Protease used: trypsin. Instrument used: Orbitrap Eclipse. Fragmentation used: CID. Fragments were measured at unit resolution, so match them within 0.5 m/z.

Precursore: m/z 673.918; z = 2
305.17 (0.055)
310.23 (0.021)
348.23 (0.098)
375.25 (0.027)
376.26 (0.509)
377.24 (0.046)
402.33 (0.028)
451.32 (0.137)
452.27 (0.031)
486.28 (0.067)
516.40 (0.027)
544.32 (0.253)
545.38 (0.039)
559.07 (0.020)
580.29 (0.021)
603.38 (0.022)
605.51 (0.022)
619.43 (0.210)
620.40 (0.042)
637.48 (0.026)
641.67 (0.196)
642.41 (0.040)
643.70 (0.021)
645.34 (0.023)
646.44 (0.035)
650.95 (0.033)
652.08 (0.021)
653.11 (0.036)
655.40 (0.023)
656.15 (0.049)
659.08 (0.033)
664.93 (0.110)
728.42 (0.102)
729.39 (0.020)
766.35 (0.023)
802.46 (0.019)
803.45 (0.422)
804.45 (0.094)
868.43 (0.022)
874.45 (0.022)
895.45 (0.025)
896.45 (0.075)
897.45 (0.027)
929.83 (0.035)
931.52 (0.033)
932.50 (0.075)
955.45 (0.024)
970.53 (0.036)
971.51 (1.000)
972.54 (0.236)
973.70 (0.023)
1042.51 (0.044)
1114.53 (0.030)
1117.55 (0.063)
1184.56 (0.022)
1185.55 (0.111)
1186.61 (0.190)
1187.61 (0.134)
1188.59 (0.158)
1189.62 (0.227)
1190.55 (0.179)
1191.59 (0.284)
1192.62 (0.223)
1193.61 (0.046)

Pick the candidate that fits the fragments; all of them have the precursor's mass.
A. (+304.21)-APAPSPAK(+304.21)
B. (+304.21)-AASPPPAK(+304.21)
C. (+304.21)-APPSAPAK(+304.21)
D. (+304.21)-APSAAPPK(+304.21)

Choice A, (+304.21)-APAPSPAK(+304.21).

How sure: very high, 99%
Marked peaks: {"451.32": "y1", "619.43": "y3", "803.45": "y5", "402.33": "y5²⁺", "874.45": "y6", "971.51": "y7", "486.28": "y7²⁺", "376.26": "b1", "544.32": "b3", "728.42": "b5", "896.45": "b7", "348.23": "a1", "516.40": "a3", "664.93": "parent-H2O²⁺", "377.24": "b1 iso1", "452.27": "y1 iso1", "545.38": "b3 iso1", "620.40": "y3 iso1", "729.39": "b5 iso1", "804.45": "y5 iso1", "897.45": "b7 iso1", "972.54": "y7 iso1"}